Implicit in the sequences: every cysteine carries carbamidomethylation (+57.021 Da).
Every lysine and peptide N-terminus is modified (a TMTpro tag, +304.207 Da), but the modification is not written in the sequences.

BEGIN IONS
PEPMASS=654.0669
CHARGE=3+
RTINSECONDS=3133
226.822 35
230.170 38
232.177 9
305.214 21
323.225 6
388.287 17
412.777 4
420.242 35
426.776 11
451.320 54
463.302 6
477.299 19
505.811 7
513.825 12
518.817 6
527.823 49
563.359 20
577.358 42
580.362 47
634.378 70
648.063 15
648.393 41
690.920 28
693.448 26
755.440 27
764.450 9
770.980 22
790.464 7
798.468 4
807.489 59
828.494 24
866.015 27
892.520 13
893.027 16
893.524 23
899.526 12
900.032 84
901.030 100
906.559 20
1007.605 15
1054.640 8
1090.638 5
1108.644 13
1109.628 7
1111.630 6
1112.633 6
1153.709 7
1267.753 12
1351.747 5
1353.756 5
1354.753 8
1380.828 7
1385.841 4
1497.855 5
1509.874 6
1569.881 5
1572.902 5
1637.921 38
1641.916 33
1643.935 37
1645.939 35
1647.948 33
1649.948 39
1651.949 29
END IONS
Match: DKTTVNLEK
Probability correct: 99%
Chemical formula: C68[13C]21H153N15[15N]6O26
Matched intensity: 47%
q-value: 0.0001
Protein: Uncharacterized protein (Bd2746, Q6MJM7)
Protein positions: 196-204
Residues whose order the peaks leave open: none
Interpreted peaks: 305.214 whole tag; 420.242 b1; 426.776 b2++; 451.320 y1; 477.299 b3++; 518.817 b4-H2O++; 527.823 b4++; 577.358 b5++; 580.362 y2; 634.378 b6++; 648.063 precursor-H2O+++; 648.393 precursor-NH3+++; 690.920 b7++; 693.448 y3; 755.440 b8++; 770.980 y8++; 790.464 y4-NH3; 807.489 y4; 906.559 y5; 1007.605 y6; 1054.640 b4; 1090.638 y7-H2O; 1108.644 y7; 1153.709 b5; 1267.753 b6; 1380.828 b7; 1509.874 b8

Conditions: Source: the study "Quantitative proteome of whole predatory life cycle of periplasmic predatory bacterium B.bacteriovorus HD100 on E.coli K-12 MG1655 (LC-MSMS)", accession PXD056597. The sample derives from Bdellovibrio bacteriovorus HD100. Protease used: trypsin. MS/MS acquired on Orbitrap Fusion Lumos.